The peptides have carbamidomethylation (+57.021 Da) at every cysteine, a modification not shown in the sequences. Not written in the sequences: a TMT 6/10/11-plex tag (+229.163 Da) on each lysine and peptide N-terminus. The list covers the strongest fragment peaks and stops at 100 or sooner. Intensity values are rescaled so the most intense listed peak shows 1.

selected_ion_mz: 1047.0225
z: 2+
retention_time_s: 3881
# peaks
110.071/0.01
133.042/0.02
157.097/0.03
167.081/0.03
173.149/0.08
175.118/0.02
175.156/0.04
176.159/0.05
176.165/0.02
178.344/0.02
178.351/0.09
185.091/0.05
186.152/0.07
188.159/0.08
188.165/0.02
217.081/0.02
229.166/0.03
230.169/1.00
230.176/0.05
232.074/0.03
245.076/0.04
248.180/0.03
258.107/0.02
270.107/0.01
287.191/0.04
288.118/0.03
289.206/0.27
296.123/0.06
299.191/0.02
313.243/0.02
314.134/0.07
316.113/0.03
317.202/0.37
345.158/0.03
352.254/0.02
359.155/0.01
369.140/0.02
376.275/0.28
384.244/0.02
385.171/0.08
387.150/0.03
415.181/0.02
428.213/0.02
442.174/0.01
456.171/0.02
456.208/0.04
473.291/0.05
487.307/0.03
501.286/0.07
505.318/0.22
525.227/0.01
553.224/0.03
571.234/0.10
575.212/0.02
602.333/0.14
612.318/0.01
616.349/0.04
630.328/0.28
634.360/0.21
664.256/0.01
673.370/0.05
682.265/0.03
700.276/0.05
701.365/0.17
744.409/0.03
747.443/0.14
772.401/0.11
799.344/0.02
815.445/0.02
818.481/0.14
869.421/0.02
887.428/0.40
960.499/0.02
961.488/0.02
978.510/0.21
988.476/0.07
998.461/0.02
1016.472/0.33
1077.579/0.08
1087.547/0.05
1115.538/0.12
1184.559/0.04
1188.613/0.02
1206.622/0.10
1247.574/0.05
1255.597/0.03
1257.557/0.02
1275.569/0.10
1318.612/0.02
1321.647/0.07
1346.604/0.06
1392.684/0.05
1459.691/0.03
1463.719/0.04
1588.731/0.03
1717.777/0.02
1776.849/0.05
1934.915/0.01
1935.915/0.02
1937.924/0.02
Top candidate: SPSEAADEVCALEEK
Estimated probability: 99%
Mods: only the fixed ones; Molecular formula: C82[13C]8H147N19[15N]2O33S; Bonds covered: 13 of 14; Protein: Ran-binding protein 3 (RANBP3, Q9H6Z4); Location: 219-233; Protein's organism: Homo sapiens; Stretches of unproven order: P2-S3
Explained peaks: {"immonium C(cam)": 133.042, "int(PS-CO)": 157.097, "int(PS-H2O)": 167.081, "int(PS)": 185.091, "int(SE)": 217.081, "intact tag": 230.169, "int(CA)": 232.074, "int(DE)": 245.076, "int(AAD)": 258.107, "int(SEA-H2O)": 270.107, "int(SEA)": 288.118, "a1": 289.206, "int(PSE-H2O)": 296.123, "int(PSE)": 314.134, "int(ADE)": 316.113, "b1": 317.202, "int(CAL)": 345.158, "int(SEAA)": 359.155, "y1": 376.275, "int(PSEA)": 385.171, "int(EAAD)": 387.150, "int(ADEV)": 415.181, "int(PSEAA)": 456.208, "a3": 473.291, "y2-H2O": 487.307, "b3": 501.286, "y2": 505.318, "int(PSEAAD)": 571.234, "a4": 602.333, "b4-H2O": 612.318, "y3-H2O": 616.349, "b4": 630.328, "y3": 634.360, "a5": 673.370, "b5": 701.365, "a6": 744.409, "y4": 747.443, "b6": 772.401, "y5": 818.481, "b7-H2O": 869.421, "b7": 887.428, "y6-H2O": 960.499, "y6-NH3": 961.488, "y6": 978.510, "a8": 988.476, "b8-H2O": 998.461, "b8": 1016.472, "y7": 1077.579, "a9": 1087.547, "b9": 1115.538, "y8-H2O": 1188.613, "y8": 1206.622, "a10": 1247.574, "b10-H2O": 1257.557, "b10": 1275.569, "a11": 1318.612, "y9": 1321.647, "b11": 1346.604, "y10": 1392.684, "b12": 1459.691, "y11": 1463.719, "b13": 1588.731, "b14": 1717.777, "y14": 1776.849}

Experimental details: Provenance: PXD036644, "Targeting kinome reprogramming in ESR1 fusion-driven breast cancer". Species listed for the study: Homo sapiens and Mus musculus. Sample conditions: material: patient-derived xenograft tumor; clinical group: ER-positive breast cancer; fraction: 05. The peptides come from proteins digested with trypsin. Fragmentation by HCD; spectra measured on LTQ Orbitrap.